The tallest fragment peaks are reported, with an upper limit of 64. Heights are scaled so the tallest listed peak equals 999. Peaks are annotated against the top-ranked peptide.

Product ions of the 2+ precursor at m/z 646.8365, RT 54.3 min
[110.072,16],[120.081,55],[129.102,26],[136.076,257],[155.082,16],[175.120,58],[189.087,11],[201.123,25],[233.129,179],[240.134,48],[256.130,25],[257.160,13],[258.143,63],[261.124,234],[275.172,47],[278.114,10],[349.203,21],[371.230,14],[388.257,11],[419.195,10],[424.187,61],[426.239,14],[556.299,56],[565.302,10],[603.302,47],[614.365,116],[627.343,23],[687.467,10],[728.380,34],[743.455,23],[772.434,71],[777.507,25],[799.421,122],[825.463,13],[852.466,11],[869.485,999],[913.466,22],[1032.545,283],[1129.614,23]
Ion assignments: y1 +R 175.120, y5 614.365, y7 +GT 772.434, y8 +P 869.485, y9 +Y 1032.545, y10 +P 1129.614, y10²⁺ 565.302, b2 +YP 261.124, b3 +Y 424.187, y6-H2O²⁺ 349.203, y8-NH3 852.466, y8-H2O²⁺ 426.239, y10-H2O²⁺ 556.299, a2 233.129, PG internal 155.082, PGT internal 256.130, YPGT internal 419.195, imm Y 136.076
Suggested sequence: YPYPGTPITQR
P(correct): 0.99
Close rivals: none
Stretches of unproven order: G5-T6, P7-Q10

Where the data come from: Species sampled: Homo sapiens. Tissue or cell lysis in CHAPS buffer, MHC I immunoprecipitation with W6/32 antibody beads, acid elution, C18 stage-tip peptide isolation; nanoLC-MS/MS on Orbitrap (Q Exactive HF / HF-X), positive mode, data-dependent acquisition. Conditions of this sample: extract: MHC class I immunoprecipitated peptides. Enzyme: none (no digestion step).